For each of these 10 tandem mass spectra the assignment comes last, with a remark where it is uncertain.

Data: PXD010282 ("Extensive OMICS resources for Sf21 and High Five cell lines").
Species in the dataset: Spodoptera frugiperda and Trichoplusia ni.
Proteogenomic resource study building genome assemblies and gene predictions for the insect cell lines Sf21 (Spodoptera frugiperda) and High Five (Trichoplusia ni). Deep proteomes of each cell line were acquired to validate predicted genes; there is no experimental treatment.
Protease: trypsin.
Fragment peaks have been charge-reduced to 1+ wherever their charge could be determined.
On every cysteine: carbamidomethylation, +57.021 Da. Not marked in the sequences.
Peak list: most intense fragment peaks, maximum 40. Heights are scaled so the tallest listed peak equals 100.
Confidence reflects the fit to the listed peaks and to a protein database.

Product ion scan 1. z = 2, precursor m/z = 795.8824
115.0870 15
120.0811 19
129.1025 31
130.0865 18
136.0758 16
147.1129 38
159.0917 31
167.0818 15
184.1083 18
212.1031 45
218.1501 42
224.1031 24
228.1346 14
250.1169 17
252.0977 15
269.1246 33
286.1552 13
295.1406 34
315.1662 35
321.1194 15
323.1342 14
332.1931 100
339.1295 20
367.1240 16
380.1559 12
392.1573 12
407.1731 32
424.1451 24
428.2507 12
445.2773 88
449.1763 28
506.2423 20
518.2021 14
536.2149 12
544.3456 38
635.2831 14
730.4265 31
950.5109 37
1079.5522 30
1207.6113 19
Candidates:
#1 NGPN(+0.98)GAEGYWVINAK: 0.55
#2 N(+0.98)GPNGAEGYWVINAK: 0.40
Marked peaks for the leading candidate:
115.0870 15 ?
120.0811 19 ?
129.1025 31 y1-H2O
130.0865 18 y1-NH3
136.0758 16 Y immonium
147.1129 38 y1
159.0917 31 W immonium
167.0818 15 ?
184.1083 18 ?
212.1031 45 ?
218.1501 42 y2
224.1031 24 ?
228.1346 14 int IN
250.1169 17 ?
252.0977 15 b3-NH3
269.1246 33 b3
286.1552 13 int WV
295.1406 34 ?
315.1662 35 y3-NH3
321.1194 15 ?
323.1342 14 ?
332.1931 100 y3
339.1295 20 ?
367.1240 16 b4-NH3
380.1559 12 ?
392.1573 12 ?
407.1731 32 int GYW
424.1451 24 b5-NH3
428.2507 12 y4-NH3
445.2773 88 y4
449.1763 28 ?
506.2423 20 int GYWV
518.2021 14 ?
536.2149 12 int EGYW
544.3456 38 y5
635.2831 14 ?
730.4265 31 y6
950.5109 37 y8
1079.5522 30 y9
1207.6113 19 y11

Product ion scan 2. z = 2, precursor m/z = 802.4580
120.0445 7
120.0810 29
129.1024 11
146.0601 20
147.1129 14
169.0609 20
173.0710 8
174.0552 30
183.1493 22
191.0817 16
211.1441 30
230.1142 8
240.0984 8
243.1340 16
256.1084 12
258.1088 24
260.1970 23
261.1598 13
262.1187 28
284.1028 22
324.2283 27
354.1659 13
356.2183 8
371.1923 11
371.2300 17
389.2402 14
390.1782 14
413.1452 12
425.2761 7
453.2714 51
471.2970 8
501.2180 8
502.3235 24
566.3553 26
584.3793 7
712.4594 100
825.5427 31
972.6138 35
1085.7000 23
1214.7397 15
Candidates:
#1 AW(+3.99)QELFLPIIELK: 0.85
Chemical formula: C78H122N16O20 | Bonds covered: 10 of 12 | Order not shown by the fragments: A1-W2, P8-I9
Marked peaks:
120.0445 7 ?
120.0810 29 F immonium
129.1024 11 y1-H2O
146.0601 20 ?
147.1129 14 y1
169.0609 20 ?
173.0710 8 ?
174.0552 30 ?
183.1493 22 int LP-CO
191.0817 16 ?
211.1441 30 int LP
230.1142 8 int QE-CO
240.0984 8 int QE-H2O
243.1340 16 int EL
256.1084 12 ?
258.1088 24 int QE
260.1970 23 y2
261.1598 13 int LF
262.1187 28 b2
284.1028 22 ?
324.2283 27 int LPI
354.1659 13 ?
356.2183 8 int IIE
371.1923 11 int QEL
371.2300 17 y3-H2O
389.2402 14 y3
390.1782 14 b3
413.1452 12 ?
425.2761 7 ?
453.2714 51 int PIIE
471.2970 8 int LFLP
501.2180 8 ?
502.3235 24 y4
566.3553 26 int PIIEL
584.3793 7 ?
712.4594 100 y6
825.5427 31 y7
972.6138 35 y8
1085.7000 23 y9
1214.7397 15 y10

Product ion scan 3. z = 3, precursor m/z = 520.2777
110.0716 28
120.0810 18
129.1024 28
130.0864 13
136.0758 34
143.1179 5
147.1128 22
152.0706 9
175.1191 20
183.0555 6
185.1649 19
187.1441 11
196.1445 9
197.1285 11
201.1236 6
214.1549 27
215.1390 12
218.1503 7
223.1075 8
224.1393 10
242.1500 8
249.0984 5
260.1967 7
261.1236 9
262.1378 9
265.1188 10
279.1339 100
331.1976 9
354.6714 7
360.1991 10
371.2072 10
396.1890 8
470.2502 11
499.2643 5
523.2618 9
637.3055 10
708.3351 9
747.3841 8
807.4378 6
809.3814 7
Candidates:
#1 LVQHTIDLNYANR as its M+2 isotope: 0.70
Marked peaks:
110.0716 28 H immonium
120.0810 18 ?
129.1024 28 ?
130.0864 13 ?
136.0758 34 Y immonium
143.1179 5 ?
147.1128 22 ?
152.0706 9 ?
175.1191 20 y1
183.0555 6 ?
185.1649 19 a2
187.1441 11 ?
196.1445 9 ?
197.1285 11 ?
201.1236 6 ?
214.1549 27 ?
215.1390 12 ?
218.1503 7 ?
223.1075 8 ?
224.1393 10 ?
242.1500 8 ?
249.0984 5 ?
260.1967 7 ?
261.1236 9 ?
262.1378 9 y4^2
265.1188 10 ?
279.1339 100 ?
331.1976 9 ?
354.6714 7 ?
360.1991 10 y3
371.2072 10 ?
396.1890 8 ?
470.2502 11 ?
499.2643 5 ?
523.2618 9 y4
637.3055 10 y5
708.3351 9 ?
747.3841 8 ?
807.4378 6 b7
809.3814 7 ?

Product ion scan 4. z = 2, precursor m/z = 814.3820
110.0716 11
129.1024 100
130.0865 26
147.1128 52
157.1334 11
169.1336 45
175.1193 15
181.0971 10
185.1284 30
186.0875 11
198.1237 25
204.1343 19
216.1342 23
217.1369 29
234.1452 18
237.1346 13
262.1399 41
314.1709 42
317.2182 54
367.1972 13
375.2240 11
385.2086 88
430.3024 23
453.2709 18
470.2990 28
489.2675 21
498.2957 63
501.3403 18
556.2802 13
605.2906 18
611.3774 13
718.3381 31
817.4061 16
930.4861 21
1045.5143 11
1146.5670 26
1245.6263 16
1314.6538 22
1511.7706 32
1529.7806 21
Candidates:
#1 KSS(+79.97)VTDLVNDNLDK: 0.95
Chemical formula: C64H111N18O29P | Bonds covered: 11 of 13 | Order not shown by the fragments: K1-S2, N9-D10
Marked peaks:
110.0716 11 ?
129.1024 100 y1-H2O
130.0865 26 y1-NH3
147.1128 52 y1
157.1334 11 ?
169.1336 45 ?
175.1193 15 ?
181.0971 10 ?
185.1284 30 ?
186.0875 11 ?
198.1237 25 b2-H2O
204.1343 19 ?
216.1342 23 b2
217.1369 29 ?
234.1452 18 ?
237.1346 13 ?
262.1399 41 y2
314.1709 42 ?
317.2182 54 ?
367.1972 13 ?
375.2240 11 y3
385.2086 88 ?
430.3024 23 ?
453.2709 18 ?
470.2990 28 ?
489.2675 21 y4
498.2957 63 ?
501.3403 18 ?
556.2802 13 ?
605.2906 18 ?
611.3774 13 ?
718.3381 31 y6
817.4061 16 y7
930.4861 21 y8
1045.5143 11 y9
1146.5670 26 y10
1245.6263 16 y11
1314.6538 22 y12-H3PO4
1511.7706 32 ?
1529.7806 21 ?

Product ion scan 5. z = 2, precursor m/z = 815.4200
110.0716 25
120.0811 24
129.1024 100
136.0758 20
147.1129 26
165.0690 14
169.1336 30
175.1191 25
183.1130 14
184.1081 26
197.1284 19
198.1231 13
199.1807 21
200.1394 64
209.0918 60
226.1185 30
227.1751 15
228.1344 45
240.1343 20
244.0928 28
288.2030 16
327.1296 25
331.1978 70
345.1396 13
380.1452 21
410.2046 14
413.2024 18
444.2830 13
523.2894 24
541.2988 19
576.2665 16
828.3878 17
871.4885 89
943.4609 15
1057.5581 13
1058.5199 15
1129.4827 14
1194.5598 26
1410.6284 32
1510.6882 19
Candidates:
#1 NLNETWPAASTLPSK as its M+1 isotope: 0.90
Chemical formula: C72H113N19O24 | Bonds covered: 5 of 14 | Order not shown by the fragments: N1-L2, N3-W6, P7-T11, P13-S14
Marked peaks:
110.0716 25 ?
120.0811 24 ?
129.1024 100 y1-H2O
136.0758 20 ?
147.1129 26 y1
165.0690 14 ?
169.1336 30 ?
175.1191 25 ?
183.1130 14 ?
184.1081 26 ?
197.1284 19 ?
198.1231 13 ?
199.1807 21 ?
200.1394 64 a2
209.0918 60 ?
226.1185 30 ?
227.1751 15 ?
228.1344 45 b2
240.1343 20 int PAA
244.0928 28 ?
288.2030 16 ?
327.1296 25 int NET-H2O
331.1978 70 y3
345.1396 13 int NET
380.1452 21 ?
410.2046 14 ?
413.2024 18 ?
444.2830 13 y4
523.2894 24 ?
541.2988 19 int PAASTL
576.2665 16 ?
828.3878 17 ?
871.4885 89 y9
943.4609 15 ?
1057.5581 13 ?
1058.5199 15 ?
1129.4827 14 ?
1194.5598 26 ?
1410.6284 32 ?
1510.6882 19 ?

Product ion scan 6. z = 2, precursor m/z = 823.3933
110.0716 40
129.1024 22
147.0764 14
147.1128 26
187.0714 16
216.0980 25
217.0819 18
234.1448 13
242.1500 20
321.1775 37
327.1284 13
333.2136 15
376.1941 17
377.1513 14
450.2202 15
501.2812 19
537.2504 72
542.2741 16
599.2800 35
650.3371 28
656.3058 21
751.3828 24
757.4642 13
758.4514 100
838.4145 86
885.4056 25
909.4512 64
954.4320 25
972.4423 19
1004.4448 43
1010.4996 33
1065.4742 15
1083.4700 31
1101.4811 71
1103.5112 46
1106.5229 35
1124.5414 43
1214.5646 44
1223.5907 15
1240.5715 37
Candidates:
#1 YGIAHVCVEDASAPR as its M+1 isotope: 0.85
Chemical formula: C70H109N21O23S | Bonds covered: 5 of 14 | Order not shown by the fragments: Y1-I3, C7-D10, A11-R15
Marked peaks:
110.0716 40 H immonium
129.1024 22 ?
147.0764 14 ?
147.1128 26 ?
187.0714 16 ?
216.0980 25 ?
217.0819 18 ?
234.1448 13 ?
242.1500 20 int GIA
321.1775 37 ?
327.1284 13 ?
333.2136 15 ?
376.1941 17 ?
377.1513 14 ?
450.2202 15 ?
501.2812 19 y5
537.2504 72 ?
542.2741 16 b5
599.2800 35 y6-NH3
650.3371 28 ?
656.3058 21 y12^2
751.3828 24 ?
757.4642 13 ?
758.4514 100 ?
838.4145 86 ?
885.4056 25 ?
909.4512 64 ?
954.4320 25 ?
972.4423 19 ?
1004.4448 43 y9
1010.4996 33 ?
1065.4742 15 ?
1083.4700 31 ?
1101.4811 71 ?
1103.5112 46 y10
1106.5229 35 ?
1124.5414 43 ?
1214.5646 44 ?
1223.5907 15 ?
1240.5715 37 y11

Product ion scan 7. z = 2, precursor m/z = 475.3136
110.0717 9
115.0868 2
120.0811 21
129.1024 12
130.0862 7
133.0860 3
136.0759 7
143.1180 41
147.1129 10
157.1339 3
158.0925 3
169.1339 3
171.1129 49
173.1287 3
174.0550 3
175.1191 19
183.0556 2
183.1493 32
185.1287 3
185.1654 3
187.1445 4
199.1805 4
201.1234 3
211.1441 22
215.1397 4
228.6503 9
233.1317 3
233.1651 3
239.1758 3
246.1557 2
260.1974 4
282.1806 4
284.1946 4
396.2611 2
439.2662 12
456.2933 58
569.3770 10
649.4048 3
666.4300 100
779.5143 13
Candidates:
#1 AVLPLPLAR: 0.99
Chemical formula: C45H80N12O10 | Bonds covered: 6 of 8 | Order not shown by the fragments: A1-V2, P6-L7
Marked peaks:
110.0717 9 ?
115.0868 2 ?
120.0811 21 ?
129.1024 12 ?
130.0862 7 ?
133.0860 3 ?
136.0759 7 ?
143.1180 41 a2
147.1129 10 ?
157.1339 3 int LA-CO
158.0925 3 y1-NH3
169.1339 3 ?
171.1129 49 b2
173.1287 3 ?
174.0550 3 ?
175.1191 19 y1
183.0556 2 ?
183.1493 32 int LP-CO
185.1287 3 int LA
185.1654 3 ?
187.1445 4 ?
199.1805 4 ?
201.1234 3 ?
211.1441 22 int LP
215.1397 4 ?
228.6503 9 y4^2
233.1317 3 ?
233.1651 3 ?
239.1758 3 ?
246.1557 2 y2
260.1974 4 ?
282.1806 4 int PLA
284.1946 4 b3
396.2611 2 ?
439.2662 12 y4-NH3
456.2933 58 y4
569.3770 10 y5
649.4048 3 y6-NH3
666.4300 100 y6
779.5143 13 y7

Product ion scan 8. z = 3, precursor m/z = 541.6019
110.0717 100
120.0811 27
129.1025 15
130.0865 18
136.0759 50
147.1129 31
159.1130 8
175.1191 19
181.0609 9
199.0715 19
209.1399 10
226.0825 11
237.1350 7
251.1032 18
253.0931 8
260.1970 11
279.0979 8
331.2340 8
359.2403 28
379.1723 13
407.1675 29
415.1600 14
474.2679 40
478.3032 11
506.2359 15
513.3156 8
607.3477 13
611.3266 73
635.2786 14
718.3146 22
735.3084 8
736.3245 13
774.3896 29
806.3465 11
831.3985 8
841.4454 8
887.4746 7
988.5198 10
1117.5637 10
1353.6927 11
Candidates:
#1 TN(-17.03)AHVETLYHDIAR: 0.75
Marked peaks:
110.0717 100 H immonium
120.0811 27 ?
129.1025 15 ?
130.0865 18 ?
136.0759 50 Y immonium
147.1129 31 ?
159.1130 8 ?
175.1191 19 y1
181.0609 9 b2-H2O
199.0715 19 b2
209.1399 10 int HV-CO
226.0825 11 ?
237.1350 7 int HV
251.1032 18 ?
253.0931 8 int HD
260.1970 11 ?
279.0979 8 ?
331.2340 8 ?
359.2403 28 y3
379.1723 13 a4
407.1675 29 b4
415.1600 14 ?
474.2679 40 y4
478.3032 11 ?
506.2359 15 b5
513.3156 8 ?
607.3477 13 ?
611.3266 73 y5
635.2786 14 b6
718.3146 22 b7-H2O
735.3084 8 ?
736.3245 13 b7
774.3896 29 y6
806.3465 11 ?
831.3985 8 b8-H2O
841.4454 8 ?
887.4746 7 y7
988.5198 10 y8
1117.5637 10 y9
1353.6927 11 y11

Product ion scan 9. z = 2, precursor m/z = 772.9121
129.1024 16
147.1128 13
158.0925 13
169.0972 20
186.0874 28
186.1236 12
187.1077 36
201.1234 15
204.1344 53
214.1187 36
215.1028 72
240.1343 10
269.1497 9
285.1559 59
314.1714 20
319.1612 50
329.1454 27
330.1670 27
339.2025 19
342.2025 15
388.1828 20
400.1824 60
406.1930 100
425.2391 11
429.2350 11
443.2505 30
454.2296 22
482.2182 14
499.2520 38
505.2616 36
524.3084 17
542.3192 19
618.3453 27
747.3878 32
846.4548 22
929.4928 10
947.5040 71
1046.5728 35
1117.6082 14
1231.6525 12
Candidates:
#1 VDVNAVTVELVSN(+0.98)GK: 0.99
Chemical formula: C66H113N17O25 | Bonds covered: 13 of 14 | Order not shown by the fragments: V1-D2
Marked peaks:
129.1024 16 y1-H2O
147.1128 13 y1
158.0925 13 int NA-CO
169.0972 20 ?
186.0874 28 int NA
186.1236 12 y2-H2O
187.1077 36 a2
201.1234 15 int VT
204.1344 53 y2
214.1187 36 int VN
215.1028 72 b2
240.1343 10 ?
269.1497 9 ?
285.1559 59 int VNA
314.1714 20 b3
319.1612 50 y3
329.1454 27 int DVN
330.1670 27 int TVE
339.2025 19 ?
342.2025 15 int VEL
388.1828 20 y4-H2O
400.1824 60 int DVNA
406.1930 100 y4
425.2391 11 ?
429.2350 11 int VTVE
443.2505 30 int TVEL
454.2296 22 ?
482.2182 14 ?
499.2520 38 b5
505.2616 36 y5
524.3084 17 ?
542.3192 19 ?
618.3453 27 y6
747.3878 32 y7
846.4548 22 y8
929.4928 10 y9-H2O
947.5040 71 y9
1046.5728 35 y10
1117.6082 14 y11
1231.6525 12 y12

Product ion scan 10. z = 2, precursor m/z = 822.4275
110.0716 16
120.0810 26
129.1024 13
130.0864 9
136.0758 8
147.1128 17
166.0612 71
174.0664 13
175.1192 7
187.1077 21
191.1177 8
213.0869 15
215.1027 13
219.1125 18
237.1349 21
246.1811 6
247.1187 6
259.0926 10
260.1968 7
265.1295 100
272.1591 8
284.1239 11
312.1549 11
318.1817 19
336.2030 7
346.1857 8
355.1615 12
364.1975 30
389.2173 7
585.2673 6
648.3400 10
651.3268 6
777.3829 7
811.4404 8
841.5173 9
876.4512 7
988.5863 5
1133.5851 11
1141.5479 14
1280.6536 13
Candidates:
#1 (+27.99)-HVVFGTVVEGMDVVK: 0.90
Chemical formula: C74H118N18O22S | Bonds covered: 9 of 14 | Order not shown by the fragments: G5-V7, G10-V13
Marked peaks:
110.0716 16 H immonium
120.0810 26 F immonium
129.1024 13 y1-H2O
130.0864 9 y1-NH3
136.0758 8 ?
147.1128 17 y1
166.0612 71 b1
174.0664 13 ?
175.1192 7 ?
187.1077 21 int DV-CO
191.1177 8 ?
213.0869 15 ?
215.1027 13 int DV
219.1125 18 ?
237.1349 21 a2
246.1811 6 y2
247.1187 6 b2-H2O
259.0926 10 ?
260.1968 7 ?
265.1295 100 b2
272.1591 8 ?
284.1239 11 ?
312.1549 11 ?
318.1817 19 ?
336.2030 7 a3
346.1857 8 b3-H2O
355.1615 12 ?
364.1975 30 b3
389.2173 7 ?
585.2673 6 ?
648.3400 10 y6
651.3268 6 b6-H2O
777.3829 7 y7
811.4404 8 ?
841.5173 9 ?
876.4512 7 y8
988.5863 5 ?
1133.5851 11 y11
1141.5479 14 ?
1280.6536 13 y12